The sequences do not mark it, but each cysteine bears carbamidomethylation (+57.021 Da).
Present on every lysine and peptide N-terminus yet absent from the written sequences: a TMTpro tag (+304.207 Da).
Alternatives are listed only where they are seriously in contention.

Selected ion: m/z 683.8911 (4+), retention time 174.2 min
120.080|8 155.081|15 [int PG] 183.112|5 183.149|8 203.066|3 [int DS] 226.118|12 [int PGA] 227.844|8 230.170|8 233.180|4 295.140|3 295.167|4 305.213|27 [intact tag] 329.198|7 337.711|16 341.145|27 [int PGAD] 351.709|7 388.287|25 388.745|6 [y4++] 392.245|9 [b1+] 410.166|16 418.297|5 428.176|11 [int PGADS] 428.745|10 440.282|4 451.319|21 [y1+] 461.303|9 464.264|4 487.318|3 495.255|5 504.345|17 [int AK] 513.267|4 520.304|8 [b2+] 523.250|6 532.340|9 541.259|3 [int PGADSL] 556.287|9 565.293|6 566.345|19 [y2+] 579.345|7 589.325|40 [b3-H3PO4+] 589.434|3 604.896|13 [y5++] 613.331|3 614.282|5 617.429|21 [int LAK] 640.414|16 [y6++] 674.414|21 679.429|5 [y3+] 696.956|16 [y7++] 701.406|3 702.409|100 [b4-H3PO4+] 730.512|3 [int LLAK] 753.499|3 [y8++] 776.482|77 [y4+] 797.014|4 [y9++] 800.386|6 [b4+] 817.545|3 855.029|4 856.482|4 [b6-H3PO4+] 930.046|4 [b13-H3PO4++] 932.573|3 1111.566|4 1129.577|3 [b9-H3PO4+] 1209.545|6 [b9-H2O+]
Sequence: SQS[Phospho]LPGADSLLAKPIDK
Posterior probability: 0.99
Mods: phosphorylation on S3
Elemental formula: C100[13C]21H206N23[15N]6O38P
Theoretical neutral mass: 2731.5343 Da
Precursor error: +0.4 ppm
Matched intensity: 67%
Bonds covered: 12 of 16
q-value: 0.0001
Source protein: Transformation/transcription domain-associated protein (TRRAP, Q9Y4A5)
Location: 2075-2091
Protein's organism: Homo sapiens
Precursor neutral mass: 2731.535 Da
Stretches of unproven order: S3-L4, P5-D8

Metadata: The sample material stems from Homo sapiens. Cell pellets lysed in guanidine HCl, reduced, alkylated, LysC/trypsin digested, TMTpro 18-plex labelled and pooled; TiO2 phosphopeptide enrichment with flow-through kept; high-pH reversed-phase fractionation; Orbitrap LC-MS/MS with HCD MS2. The sample: method: TMTpro 18-plex, Orbitrap HCD MS2. Proteins were digested with trypsin. MS/MS fragmentation: HCD.